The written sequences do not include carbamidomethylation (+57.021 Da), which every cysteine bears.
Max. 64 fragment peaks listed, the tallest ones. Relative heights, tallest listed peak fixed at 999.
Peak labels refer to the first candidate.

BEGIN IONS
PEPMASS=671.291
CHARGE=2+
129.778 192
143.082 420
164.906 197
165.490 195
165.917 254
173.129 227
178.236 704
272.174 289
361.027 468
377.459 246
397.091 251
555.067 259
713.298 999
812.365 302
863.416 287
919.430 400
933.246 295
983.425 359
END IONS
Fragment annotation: [(713.298, "y5"), (812.365, "y6 +V"), (983.425, "y8 +GN"), (143.082, "b2 +AA"), (919.430, "y8-CH4SO")]
Interpretation: AAESGNVEDFM[Oxidation]R (confidence 90%)
Modified residues: oxidation on M11
Formula: C54H84N16O22S
Calculated monoisotopic mass: 1340.5667 Da
Explained intensity: 39%
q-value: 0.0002
Neutral mass: 1340.567 Da

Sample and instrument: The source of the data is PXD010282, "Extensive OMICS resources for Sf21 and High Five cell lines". Species listed for the study: Spodoptera frugiperda and Trichoplusia ni. Recorded for this sample: strain: High Five; material: cells; extract: tryptic peptides, high pH reversed-phase prefractionated; method: MaxQuant Andromeda peak list, HCD FTMS. Peptides were produced with trypsin as the protease. Charge deconvolution was applied to those fragments whose charge was readable.